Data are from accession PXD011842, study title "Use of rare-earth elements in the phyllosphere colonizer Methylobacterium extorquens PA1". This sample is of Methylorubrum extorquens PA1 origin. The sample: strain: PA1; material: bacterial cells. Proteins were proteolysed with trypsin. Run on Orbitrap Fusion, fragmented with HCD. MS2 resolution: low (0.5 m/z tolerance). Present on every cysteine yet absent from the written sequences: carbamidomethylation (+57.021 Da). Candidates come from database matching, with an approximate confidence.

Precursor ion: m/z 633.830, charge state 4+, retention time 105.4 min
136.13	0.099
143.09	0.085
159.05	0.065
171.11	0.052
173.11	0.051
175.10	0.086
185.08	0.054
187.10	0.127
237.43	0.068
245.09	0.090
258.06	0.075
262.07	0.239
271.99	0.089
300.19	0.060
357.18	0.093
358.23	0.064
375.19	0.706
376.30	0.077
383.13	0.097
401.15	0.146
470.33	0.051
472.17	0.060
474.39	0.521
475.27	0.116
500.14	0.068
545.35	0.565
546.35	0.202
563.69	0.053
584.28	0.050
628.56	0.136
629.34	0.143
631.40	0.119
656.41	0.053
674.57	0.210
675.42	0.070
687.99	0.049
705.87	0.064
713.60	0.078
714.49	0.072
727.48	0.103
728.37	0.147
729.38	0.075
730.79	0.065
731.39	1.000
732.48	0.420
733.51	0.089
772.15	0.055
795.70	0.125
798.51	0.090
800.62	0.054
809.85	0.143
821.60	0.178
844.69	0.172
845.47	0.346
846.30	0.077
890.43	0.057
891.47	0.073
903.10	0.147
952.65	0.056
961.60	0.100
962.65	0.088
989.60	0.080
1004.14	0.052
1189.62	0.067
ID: VGDEVEVYVDRIENALGEAVISR
Conf.: 99%
Molecular formula: C109H178N30O39
Calculated mass: 2531.2867 Da
Explained intensity: 69%
Taxon: Methylorubrum extorquens
What each peak is: 175.10 -> y1, 262.07 -> y2, 375.19 -> y3, 474.39 -> y4, 545.35 -> y5, 674.57 -> y6, 731.39 -> y7, 772.15 -> y14++, 821.60 -> y15++, 903.10 -> y16++, 952.65 -> y17++, 271.99 -> b3, 401.15 -> b4, 500.14 -> b5, 629.34 -> b6, 728.37 -> b7, 891.47 -> b8, 631.40 -> b11++, 687.99 -> b12++, 809.85 -> b14++, 245.09 -> y2-NH3, 656.41 -> y6-H2O, 383.13 -> b4-H2O, 844.69 -> y8 or b15++, 136.13 -> imm Y, 376.30 -> y3 M+1, 475.27 -> y4 M+1, 546.35 -> y5 M+1, 675.42 -> y6 M+1, 729.38 -> b7 M+1, 732.48 -> y7 M+1